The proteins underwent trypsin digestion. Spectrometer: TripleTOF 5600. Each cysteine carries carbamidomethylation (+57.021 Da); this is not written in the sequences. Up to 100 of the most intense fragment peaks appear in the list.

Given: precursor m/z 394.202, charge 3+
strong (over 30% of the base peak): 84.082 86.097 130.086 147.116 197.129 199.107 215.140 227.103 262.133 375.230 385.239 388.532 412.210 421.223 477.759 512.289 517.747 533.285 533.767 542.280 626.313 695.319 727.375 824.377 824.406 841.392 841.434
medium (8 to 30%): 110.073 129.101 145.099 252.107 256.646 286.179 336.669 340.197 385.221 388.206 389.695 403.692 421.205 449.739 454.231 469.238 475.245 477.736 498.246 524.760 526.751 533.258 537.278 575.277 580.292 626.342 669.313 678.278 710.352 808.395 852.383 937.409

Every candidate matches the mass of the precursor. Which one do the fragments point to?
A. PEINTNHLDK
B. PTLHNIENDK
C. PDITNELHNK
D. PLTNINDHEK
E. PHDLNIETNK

Option A: PEINTNHLDK. Ion types: b and y; matched: 13 for A, 3 for B, 2 for C, 2 for D and 2 for E.

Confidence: confident
Annotation: 84.082 is immonium K-NH3; 86.097 is immonium L/I; 110.073 is immonium H; 129.101 is y1-H2O; 130.086 is y1-NH3; 199.107 is a2; 227.103 is b2; 256.646 is y4 2+; 375.230 is y3; 388.206 is prec-H2O 3+; 388.532 is prec-NH3 3+; 403.692 is b7 2+; 412.210 is y7-H2O 2+; 421.205 is y7 2+; 454.231 is b4; 469.238 is y8-NH3 2+; 477.759 is y8 2+; 512.289 is y4; 517.747 is b9 2+; 533.767 is y9-NH3 2+; 542.280 is y9 2+; 626.313 is y5; 669.313 is b6; 710.352 is y6-NH3; 727.375 is y6; 824.377 is y7-NH3